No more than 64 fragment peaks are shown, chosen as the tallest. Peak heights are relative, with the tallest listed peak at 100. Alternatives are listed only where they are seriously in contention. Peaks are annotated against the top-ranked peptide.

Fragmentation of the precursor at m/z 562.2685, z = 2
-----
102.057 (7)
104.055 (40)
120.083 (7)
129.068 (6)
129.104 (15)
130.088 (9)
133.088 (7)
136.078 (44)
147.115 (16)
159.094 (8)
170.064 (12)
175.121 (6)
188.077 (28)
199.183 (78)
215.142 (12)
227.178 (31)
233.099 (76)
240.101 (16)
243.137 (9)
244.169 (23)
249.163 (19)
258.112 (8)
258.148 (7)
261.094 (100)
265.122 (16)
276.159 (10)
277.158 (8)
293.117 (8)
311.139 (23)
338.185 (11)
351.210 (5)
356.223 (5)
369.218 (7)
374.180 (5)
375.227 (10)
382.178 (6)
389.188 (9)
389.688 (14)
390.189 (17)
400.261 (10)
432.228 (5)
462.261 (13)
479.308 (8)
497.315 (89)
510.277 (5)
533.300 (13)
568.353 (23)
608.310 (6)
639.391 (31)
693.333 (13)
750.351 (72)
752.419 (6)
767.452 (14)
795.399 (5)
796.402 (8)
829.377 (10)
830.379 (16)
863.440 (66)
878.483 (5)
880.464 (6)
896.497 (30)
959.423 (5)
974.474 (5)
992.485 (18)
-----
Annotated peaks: 147.115 y1 +K; 276.159 y2 +E; 375.227 y3 +V; 462.261 y4 +S; 533.300 y5 +A; 693.333 y6 +C[+57.0215]; 750.351 y7 +G; 863.440 y8 +I; 432.228 y8^2+; 992.485 y9 +E; 261.094 b2 +ME; 374.180 b3 +I; 129.104 y1-H2O; 130.088 y1-NH3; 258.148 y2-H2O; 974.474 y9-H2O; 233.099 a2; 102.057 imm. E; 104.055 imm. M
Leading candidate: MEIGC[+57.0215]ASVEK (99%)
Molecular formula: C45H78N12O17S2; Theoretical neutral mass: 1122.5049 Da; Precursor mass error: +15.6 ppm; Cleavages seen: 9 of 9; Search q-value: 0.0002; Protein's organism: Carnobacterium maltaromaticum; Precursor neutral mass: 1122.522 Da; Residues the ladder does not order: none
Another precursor seems to contribute: LIEQAAPPGVK [z=2] - 227.178 b2; 356.223 b3; 400.261 y4; 497.315 y5; 568.353 y6; 639.391 y7; 767.452 y8; 896.497 y9

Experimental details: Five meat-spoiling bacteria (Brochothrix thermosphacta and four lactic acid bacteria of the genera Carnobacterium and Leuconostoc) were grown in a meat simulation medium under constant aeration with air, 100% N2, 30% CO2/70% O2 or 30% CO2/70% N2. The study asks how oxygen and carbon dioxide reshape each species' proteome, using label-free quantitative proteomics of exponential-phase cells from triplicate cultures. Sample conditions: material: bacterial cells; medium: meat simulation medium; time: exponential growth phase. Proteolytic enzyme: trypsin. Peptides were fragmented with HCD and the spectra were recorded on Q Exactive HF-X.